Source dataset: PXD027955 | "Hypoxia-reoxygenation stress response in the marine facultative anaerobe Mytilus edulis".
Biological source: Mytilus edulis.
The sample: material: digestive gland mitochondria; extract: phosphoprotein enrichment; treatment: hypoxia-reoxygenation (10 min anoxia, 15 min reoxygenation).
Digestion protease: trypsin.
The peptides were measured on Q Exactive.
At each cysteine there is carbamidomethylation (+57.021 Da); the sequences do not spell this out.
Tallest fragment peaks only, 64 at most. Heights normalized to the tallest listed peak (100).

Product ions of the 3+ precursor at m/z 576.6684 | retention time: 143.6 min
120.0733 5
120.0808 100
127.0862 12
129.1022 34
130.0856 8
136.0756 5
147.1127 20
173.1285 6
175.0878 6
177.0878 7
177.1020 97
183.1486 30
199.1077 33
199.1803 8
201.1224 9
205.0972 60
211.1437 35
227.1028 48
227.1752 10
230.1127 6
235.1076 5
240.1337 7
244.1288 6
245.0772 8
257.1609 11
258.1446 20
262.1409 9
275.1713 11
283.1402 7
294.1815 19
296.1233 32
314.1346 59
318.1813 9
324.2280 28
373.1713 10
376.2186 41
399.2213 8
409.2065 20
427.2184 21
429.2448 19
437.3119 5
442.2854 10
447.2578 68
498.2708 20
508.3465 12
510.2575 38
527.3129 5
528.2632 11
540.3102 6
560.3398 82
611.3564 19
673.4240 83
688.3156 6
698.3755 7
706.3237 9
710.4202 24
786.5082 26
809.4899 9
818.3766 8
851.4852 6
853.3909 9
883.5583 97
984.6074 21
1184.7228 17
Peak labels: 120.0808 imm F, 129.1022 y1-H2O, 130.0856 y1-NH3, 147.1127 y1, 173.1285 int(SL-CO), 177.1020 a2, 183.1486 int(LP-CO), 199.1077 int(TP), 199.1803 int(LL-CO), 201.1224 int(SL), 205.0972 b2, 211.1437 int(LP), 227.1028 int(PE), 227.1752 int(LL), 230.1127 int(TQ), 257.1609 y2-H2O, 258.1446 y2-NH3, 275.1713 y2, 296.1233 int(PES-H2O), 314.1346 int(PES), 318.1813 b3, 324.2280 int(PLL), 376.2186 y3, 399.2213 int(SLTP), 427.2184 int(LPES), 429.2448 y4-H2O, 437.3119 int(PLLL), 442.2854 y8++, 447.2578 y4, 508.3465 int(PLLLA), 528.2632 int(PESLT), 560.3398 y5, 673.4240 y6, 786.5082 y7, 883.5583 y8, 984.6074 y9, 1184.7228 y11
Candidate sequences:
* GFLPESLTPLLLATQK: 99%
Modified residues: none
Molecular formula: C81H134N18O23
Error: -2.1 ppm
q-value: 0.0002
Stretches of unproven order: G1-F2, P4-E5, S6-L7
Probable second peptide in the scan: AMIEKDEVVVIGFFK, charge 3, m/z 575.65; its peaks: 294.1815 y2, 498.2708 y4, 611.3564 y5, 710.4202 y6, 809.4899 y7